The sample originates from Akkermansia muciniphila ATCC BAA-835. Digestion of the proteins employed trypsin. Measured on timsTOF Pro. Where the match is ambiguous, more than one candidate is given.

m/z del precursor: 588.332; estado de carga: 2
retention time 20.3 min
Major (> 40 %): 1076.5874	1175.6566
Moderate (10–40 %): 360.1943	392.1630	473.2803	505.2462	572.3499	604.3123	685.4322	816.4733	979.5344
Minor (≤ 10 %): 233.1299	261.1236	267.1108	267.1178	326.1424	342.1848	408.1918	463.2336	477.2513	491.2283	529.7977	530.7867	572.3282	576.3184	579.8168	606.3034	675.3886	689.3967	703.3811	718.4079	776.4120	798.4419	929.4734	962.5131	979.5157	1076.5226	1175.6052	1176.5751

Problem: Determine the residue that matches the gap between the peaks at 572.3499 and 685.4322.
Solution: Between the peaks lies a gap of 113.0823, matching leucine or isoleucine (L/I), for which the residue mass is 113.0841.

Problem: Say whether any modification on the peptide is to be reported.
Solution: No modification to report.

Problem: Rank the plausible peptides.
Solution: VPYMLVLGQR, very high, 99%

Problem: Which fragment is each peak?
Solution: y4 (473.28), y5 (572.35), y6 (685.43), y8 (979.53), y9 (1076.59), b3 (360.19), b4 (491.23), b5 (604.31), b6 (703.38), y3-18 (342.18), y8-17 (962.51), a4 (463.23), a5 (576.32), a6 (675.39), p-17(2+) (579.82), p (1175.66), int. PY (261.12), int. PYM (392.16), int. YML (408.19), int. PYML (505.25)

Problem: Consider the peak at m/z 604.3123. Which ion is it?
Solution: Peak at m/z 604.3123, assigned b5: the first 5 residues (VPYML), charge 1+.

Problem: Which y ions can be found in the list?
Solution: y4, y5, y6, y8 and y9.

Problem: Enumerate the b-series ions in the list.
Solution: b3, b4, b5 and b6.